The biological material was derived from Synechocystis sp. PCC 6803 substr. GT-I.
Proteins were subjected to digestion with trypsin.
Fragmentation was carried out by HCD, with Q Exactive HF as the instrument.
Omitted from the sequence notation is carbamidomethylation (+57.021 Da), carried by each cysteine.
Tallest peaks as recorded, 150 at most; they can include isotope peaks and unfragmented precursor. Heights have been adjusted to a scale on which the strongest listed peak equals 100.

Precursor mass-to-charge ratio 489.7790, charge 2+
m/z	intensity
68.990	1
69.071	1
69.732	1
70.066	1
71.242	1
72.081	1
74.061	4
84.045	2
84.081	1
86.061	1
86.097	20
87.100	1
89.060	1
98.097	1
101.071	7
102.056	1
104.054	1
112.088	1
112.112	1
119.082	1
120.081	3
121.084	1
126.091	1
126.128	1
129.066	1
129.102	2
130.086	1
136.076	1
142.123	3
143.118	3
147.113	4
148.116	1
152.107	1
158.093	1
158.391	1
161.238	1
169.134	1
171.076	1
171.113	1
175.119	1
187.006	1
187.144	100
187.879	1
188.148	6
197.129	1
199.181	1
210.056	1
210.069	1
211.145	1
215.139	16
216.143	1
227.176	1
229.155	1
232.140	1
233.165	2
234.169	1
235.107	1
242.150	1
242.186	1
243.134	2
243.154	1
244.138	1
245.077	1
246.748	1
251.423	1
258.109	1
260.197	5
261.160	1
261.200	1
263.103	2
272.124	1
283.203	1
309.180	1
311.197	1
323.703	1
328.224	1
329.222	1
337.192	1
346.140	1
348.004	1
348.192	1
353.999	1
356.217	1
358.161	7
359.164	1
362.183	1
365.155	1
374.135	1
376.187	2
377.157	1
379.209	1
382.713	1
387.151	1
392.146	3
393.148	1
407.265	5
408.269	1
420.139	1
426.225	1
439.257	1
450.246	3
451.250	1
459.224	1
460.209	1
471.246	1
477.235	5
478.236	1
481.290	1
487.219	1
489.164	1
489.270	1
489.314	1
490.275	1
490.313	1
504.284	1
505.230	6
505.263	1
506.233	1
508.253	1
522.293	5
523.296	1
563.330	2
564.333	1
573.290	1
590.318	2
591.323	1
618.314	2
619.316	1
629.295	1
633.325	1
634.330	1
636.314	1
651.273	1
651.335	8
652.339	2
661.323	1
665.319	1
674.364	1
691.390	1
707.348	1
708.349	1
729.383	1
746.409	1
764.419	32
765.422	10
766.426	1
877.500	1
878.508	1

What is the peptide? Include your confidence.
TILEDFLK
P(correct): 99%

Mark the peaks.
147.11 = y1 +K; 260.20 = y2 +L; 407.27 = y3 +F; 522.29 = y4 +D; 651.34 = y5 +E; 764.42 = y6 +L; 382.71 = y6^2+; 877.50 = y7 +I; 439.26 = y7^2+; 215.14 = b2 +TI; 328.22 = b3 +L; 129.10 = y1-H2O; 130.09 = y1-NH3; 242.19 = y2-H2O; 504.28 = y4-H2O; 505.26 = y4-NH3; 633.33 = y5-H2O; 746.41 = y6-H2O; 197.13 = b2-H2O; 74.06 = a1; 187.14 = a2; 199.18 = int IL-CO; 227.18 = int IL; 233.17 = int FL-CO; 235.11 = int DF-CO; 243.13 = int LE; 245.08 = int ED; 261.16 = int FL; 263.10 = int DF; 356.22 = int ILE; 358.16 = int LED; 374.14 = int EDF-H2O; 376.19 = int DFL; 392.15 = int EDF; 471.25 = int ILED; 505.23 = int LEDF; 84.05 = imm(E-H2O); 84.08 = imm(K-NH3); 86.10 = imm(L/I); 102.06 = imm(E); 120.08 = imm(F); 87.10 = imm(L/I) isotope; 121.08 = imm(F) isotope; 148.12 = y1 isotope; 188.15 = a2 isotope; 216.14 = b2 isotope; 234.17 = int FL-CO isotope; 244.14 = int LE isotope; 261.20 = y2 isotope; 359.16 = int LED isotope; 393.15 = int EDF isotope; 408.27 = y3 isotope; 506.23 = int LEDF isotope; 523.30 = y4 isotope; 634.33 = y5-H2O isotope; 652.34 = y5 isotope; 765.42 = y6 isotope; 766.43 = y6 2nd isotope; 878.51 = y7 isotope